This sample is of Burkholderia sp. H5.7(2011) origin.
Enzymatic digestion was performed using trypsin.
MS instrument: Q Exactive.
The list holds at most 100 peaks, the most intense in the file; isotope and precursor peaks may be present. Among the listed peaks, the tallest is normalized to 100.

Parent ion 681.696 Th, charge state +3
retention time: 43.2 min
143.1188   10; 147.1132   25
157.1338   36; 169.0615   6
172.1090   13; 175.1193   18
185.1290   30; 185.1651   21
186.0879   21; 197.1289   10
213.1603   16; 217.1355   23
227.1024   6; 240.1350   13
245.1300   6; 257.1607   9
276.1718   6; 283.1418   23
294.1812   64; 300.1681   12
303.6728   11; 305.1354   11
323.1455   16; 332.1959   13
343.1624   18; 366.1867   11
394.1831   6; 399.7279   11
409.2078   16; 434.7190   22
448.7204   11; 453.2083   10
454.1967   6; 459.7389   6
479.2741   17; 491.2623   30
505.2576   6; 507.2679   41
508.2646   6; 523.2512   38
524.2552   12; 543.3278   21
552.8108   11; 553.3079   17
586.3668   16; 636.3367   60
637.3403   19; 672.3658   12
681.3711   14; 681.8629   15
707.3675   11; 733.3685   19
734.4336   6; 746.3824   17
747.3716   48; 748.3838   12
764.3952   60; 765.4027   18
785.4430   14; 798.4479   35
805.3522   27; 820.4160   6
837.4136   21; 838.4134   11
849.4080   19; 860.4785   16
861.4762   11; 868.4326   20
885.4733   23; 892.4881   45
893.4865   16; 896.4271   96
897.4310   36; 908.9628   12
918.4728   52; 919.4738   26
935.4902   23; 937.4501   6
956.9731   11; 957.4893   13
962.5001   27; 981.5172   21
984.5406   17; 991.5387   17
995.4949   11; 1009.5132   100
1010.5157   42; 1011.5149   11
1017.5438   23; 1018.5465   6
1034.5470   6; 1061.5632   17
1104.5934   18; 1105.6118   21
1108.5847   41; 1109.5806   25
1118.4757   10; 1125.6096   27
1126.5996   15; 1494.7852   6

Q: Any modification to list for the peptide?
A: Yes, carbamylation on K11.

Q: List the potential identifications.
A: LAGQHPEYLVK[Carbamyl]QLNDFK
Match confidence: 0.90

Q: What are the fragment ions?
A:
y1 147.1132
a2 157.1338
b2 185.1290
int LV-CO 185.1651
int GQ 186.0879
int LV 213.1603
int PE 227.1024
b5-H2O++ 245.1300
y2-H2O 276.1718
y2 294.1812
int K[Carbamyl]Q 300.1681
int GQH 323.1455
int LND 343.1624
int AGQH 394.1831
y3 409.2078
b8++ 448.7204
y7-NH3++ 459.7389
a5 479.2741
b9++ 505.2576
b5 507.2679
y4 523.2512
y4 isotope 524.2552
y5 636.3367
y5 isotope 637.3403
b7 733.3685
y6-H2O 746.3824
y6-NH3 747.3716
y6 764.3952
y6 isotope 765.4027
a8 868.4326
b8 896.4271
b8 isotope 897.4310
y7-NH3 918.4728
y7-NH3 isotope 919.4738
y7 935.4902
y16-NH3++ 956.9731
a9 981.5172
b9 1009.5132
b9 isotope 1010.5157
b9 2nd isotope 1011.5149
y8-NH3 1017.5438
y8-NH3 isotope 1018.5465
b10 1108.5847
b10 isotope 1109.5806